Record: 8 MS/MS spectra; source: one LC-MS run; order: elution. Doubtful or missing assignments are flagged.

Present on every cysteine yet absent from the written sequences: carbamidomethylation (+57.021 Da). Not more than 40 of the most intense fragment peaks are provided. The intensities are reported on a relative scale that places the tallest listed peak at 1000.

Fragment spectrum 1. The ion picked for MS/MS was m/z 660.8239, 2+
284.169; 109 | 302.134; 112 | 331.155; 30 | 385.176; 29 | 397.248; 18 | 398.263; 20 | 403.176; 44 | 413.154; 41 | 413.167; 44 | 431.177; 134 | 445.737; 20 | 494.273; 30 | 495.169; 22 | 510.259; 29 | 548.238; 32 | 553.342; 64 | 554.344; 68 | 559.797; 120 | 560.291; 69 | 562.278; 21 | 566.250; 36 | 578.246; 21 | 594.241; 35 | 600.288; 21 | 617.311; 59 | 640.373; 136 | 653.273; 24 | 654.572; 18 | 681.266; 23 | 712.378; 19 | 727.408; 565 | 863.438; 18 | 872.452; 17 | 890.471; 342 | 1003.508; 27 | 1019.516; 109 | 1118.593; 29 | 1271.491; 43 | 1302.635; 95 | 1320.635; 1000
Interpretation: SDVEYSSGVLHK (secure)
Intensity explained: 81% | Cleavages seen: 9 of 11 | Protein: Pre-mRNA-processing factor 19 (PRP19, P32523) | Precursor neutral mass: 1319.633 Da | Residues the ladder does not order: G8-V9, H11-K12
Annotation: y2 (284.169) | b3 (302.134) | y3 (397.248) | b4-H2O (413.167) | b4 (431.177) | y8(2+) (445.737) | y9(2+) (510.259) | y5 (553.342) | y10(2+) (559.797) | b5 (594.241) | y11(2+) (617.311) | y6 (640.373) | a6 (653.273) | b6 (681.266) | y7 (727.408) | y8-H2O (872.452) | y8 (890.471) | y9 (1019.516) | y10 (1118.593) | p (1320.635)

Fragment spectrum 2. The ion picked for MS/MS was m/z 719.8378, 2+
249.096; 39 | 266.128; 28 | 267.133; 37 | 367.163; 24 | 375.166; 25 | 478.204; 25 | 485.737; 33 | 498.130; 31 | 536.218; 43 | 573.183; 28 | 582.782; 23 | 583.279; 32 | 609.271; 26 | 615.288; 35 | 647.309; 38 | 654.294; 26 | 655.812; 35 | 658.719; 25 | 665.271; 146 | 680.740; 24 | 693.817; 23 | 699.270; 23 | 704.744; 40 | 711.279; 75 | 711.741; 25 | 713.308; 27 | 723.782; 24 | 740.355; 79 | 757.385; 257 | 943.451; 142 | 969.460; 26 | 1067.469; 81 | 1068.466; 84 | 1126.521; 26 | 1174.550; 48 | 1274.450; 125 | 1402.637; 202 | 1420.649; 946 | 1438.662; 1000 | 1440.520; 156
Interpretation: QHTEWPIEENR (probable)
Intensity explained: 43% | Cleavages seen: 4 of 10 | Protein: Uncharacterized protein YNL155C-A (YNL155C-A, P9WEJ2) | Precursor neutral mass: 1437.661 Da | Residues the ladder does not order: T3-E4, P6-R11
Annotation: b2-NH3 (249.096) | b2 (266.128) | b4-H2O (478.204) | y10-NH3(2+) (647.309) | y10(2+) (655.812) | b5-NH3 (665.271) | y6-NH3 (740.355) | y6 (757.385) | y7 (943.451) | p (1438.662)

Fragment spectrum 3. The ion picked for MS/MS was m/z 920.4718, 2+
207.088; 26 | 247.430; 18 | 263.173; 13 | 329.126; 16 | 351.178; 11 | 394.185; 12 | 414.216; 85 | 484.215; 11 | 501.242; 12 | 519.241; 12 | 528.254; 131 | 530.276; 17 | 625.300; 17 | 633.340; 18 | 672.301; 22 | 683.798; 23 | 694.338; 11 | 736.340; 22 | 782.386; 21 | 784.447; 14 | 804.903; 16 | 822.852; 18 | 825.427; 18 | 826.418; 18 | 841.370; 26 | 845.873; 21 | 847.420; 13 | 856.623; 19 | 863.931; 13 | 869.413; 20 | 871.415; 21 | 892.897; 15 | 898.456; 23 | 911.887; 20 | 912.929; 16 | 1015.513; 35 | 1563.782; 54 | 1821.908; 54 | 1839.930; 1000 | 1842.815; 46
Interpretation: LYHNPSLPAQSIQDTR (probable)
Intensity explained: 71% | Cleavages seen: 7 of 15 | Protein: Carboxylic acid transporter protein homolog (JEN1, P36035) | Precursor neutral mass: 1838.929 Da | Residues the ladder does not order: S6-L7, P8-A9, Q10-R16
Annotation: b3 (414.216) | y4-H2O (501.242) | b4 (528.254) | b5 (625.300) | b6-H2O (694.338) | y14(2+) (782.386) | b7 (825.427) | y7 (847.420) | y15(2+) (863.931) | y9 (1015.513) | y14 (1563.782) | p (1839.930)

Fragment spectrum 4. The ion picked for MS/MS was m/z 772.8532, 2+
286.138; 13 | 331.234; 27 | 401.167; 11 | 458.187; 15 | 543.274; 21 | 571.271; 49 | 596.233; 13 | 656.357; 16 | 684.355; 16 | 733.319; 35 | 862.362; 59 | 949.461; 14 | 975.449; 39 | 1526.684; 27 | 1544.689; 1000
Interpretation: HDDEVSCEELLAK (uncertain)
Precursor neutral mass: 1543.692 Da
Annotation: y3 (331.234) | b5 (596.233) | y8 (949.461) | p (1544.689)
Another precursor seems to contribute: LGDDGLIENNNTDR, 2+, precursor 773.36. Ions: b3 (286.138) | b4 (401.167) | b5 (458.187) | b6 (571.271) | b7 (684.355) | y6 (733.319) | y7 (862.362) | y8 (975.449)

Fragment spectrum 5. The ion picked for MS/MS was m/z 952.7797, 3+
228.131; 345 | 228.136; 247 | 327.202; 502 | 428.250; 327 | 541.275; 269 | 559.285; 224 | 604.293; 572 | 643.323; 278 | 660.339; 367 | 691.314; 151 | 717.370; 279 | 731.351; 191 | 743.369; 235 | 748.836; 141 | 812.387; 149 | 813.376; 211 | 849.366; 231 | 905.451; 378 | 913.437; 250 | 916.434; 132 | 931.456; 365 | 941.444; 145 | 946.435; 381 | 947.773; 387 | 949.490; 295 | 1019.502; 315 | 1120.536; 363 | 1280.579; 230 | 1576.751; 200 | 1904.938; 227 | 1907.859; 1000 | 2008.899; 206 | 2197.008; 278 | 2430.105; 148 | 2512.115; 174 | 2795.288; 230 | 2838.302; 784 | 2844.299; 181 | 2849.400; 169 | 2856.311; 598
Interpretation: NLVTMTTSTPISDNTCTNSTLEDNVK (secure)
Intensity explained: 64% | Cleavages seen: 15 of 25 | Protein: Serine/threonine-protein kinase VPS15 (VPS15, P22219) | Precursor neutral mass: 2855.317 Da | Residues the ladder does not order: N1-L2, T7-S8, P10-I11, S12-N14, S19-T20, E22-K26
Annotation: b2 (228.136) | b3 (327.202) | b4 (428.250) | b5-H2O (541.275) | b5 (559.285) | y5 (604.293) | b6-NH3 (643.323) | b6 (660.339) | y12(2+) (691.314) | y6 (717.370) | b7-H2O (743.369) | y15(2+) (849.366) | y8 (905.451) | b9-H2O (931.456) | y9 (1019.502) | y10 (1120.536) | y11 (1280.579) | b15 (1576.751) | y17 (1907.859) | y18 (2008.899) | y20 (2197.008) | y23-H2O (2512.115) | p (2856.311)

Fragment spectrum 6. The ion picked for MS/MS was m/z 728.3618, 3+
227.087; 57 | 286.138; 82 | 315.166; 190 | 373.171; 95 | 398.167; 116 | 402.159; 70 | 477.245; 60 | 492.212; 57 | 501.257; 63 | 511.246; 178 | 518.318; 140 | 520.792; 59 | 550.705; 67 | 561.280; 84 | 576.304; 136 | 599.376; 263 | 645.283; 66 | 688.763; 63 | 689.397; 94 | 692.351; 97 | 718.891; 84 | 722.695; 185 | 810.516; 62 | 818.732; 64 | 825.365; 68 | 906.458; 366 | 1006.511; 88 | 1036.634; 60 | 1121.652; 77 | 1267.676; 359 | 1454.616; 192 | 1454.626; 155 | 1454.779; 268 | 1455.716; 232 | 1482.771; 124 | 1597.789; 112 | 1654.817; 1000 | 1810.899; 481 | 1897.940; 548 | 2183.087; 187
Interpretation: GDLSGVGDVDPYYTVSLNRR (probable)
Intensity explained: 46% | Cleavages seen: 6 of 19 | Protein: Tricalbin-3 (TCB3, Q03640) | Precursor neutral mass: 2182.064 Da | Residues the ladder does not order: G1-L3, G5-V6, D10-R20
Annotation: b3 (286.138) | SLN internal (315.166) | b4 (373.171) | b6-H2O (511.246) | y11(2+) (692.351) | p-NH3(3+) (722.695) | y12 (1482.771) | y13 (1597.789) | y14 (1654.817) | y16 (1810.899) | y17 (1897.940)

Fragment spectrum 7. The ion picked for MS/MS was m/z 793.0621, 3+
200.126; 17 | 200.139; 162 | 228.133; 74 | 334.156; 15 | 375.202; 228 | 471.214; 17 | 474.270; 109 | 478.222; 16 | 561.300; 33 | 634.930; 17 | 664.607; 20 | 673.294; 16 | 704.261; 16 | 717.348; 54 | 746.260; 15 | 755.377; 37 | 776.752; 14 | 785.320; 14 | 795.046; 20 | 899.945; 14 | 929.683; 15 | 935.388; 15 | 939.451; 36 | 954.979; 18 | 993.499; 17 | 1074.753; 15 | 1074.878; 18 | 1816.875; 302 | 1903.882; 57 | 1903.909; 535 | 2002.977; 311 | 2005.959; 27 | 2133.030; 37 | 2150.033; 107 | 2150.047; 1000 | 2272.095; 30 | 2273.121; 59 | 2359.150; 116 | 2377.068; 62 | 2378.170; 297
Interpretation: NIFVSPSLTEIDKVDDNDDLK (probable)
Intensity explained: 64% | Cleavages seen: 4 of 20 | Protein: Valine/tyrosine/tryptophan amino-acid permease 1 (TAT1, P38085) | Precursor neutral mass: 2376.164 Da | Residues the ladder does not order: N1-I2, P6-K21
Annotation: a2 (200.139) | b2 (228.133) | b3 (375.202) | b4 (474.270) | b5 (561.300) | y19(3+) (717.348) | y16 (1816.875) | y17 (1903.909) | y19-NH3 (2133.030) | y19 (2150.047)

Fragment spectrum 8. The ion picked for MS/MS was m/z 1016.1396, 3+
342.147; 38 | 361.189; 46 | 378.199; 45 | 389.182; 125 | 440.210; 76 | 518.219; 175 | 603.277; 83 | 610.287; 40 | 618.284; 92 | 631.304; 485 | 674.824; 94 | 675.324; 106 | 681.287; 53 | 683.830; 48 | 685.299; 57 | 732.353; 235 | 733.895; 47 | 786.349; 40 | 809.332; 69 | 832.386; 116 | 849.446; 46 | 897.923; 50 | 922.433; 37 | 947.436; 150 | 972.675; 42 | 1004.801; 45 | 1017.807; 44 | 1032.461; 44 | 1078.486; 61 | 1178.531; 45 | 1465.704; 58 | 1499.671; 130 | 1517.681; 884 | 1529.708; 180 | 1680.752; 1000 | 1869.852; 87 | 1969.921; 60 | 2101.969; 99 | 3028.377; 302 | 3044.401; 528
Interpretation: TWTEYQLETTIYPNEVMNTTPDGSGAK (probable)
Intensity explained: 63% | Cleavages seen: 12 of 26 | Protein: Vacuolar protein sorting/targeting protein VPS10 (PEP1, P32319) | Precursor neutral mass: 3045.397 Da | Residues the ladder does not order: T1-T3, E8-I11, P13-E15, N18-T19, P21-K27
Annotation: a3 (361.189) | b3 (389.182) | b4 (518.219) | y7 (631.304) | b5 (681.287) | PNEVMN internal (685.299) | y8 (732.353) | b6 (809.332) | b7 (922.433) | y10 (947.436) | y11 (1078.486) | y15-H2O (1499.671) | y15 (1517.681) | b12 (1529.708) | y16 (1680.752) | b15 (1869.852)

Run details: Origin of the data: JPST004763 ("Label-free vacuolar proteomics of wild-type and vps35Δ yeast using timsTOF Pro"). Sample from Saccharomyces cerevisiae. Recorded for this sample: strain: BY4741; material: isolated vacuoles; genotype: vps35 deletion; time: stationary phase. Enzyme: trypsin. Instrument of acquisition: timsTOF Pro.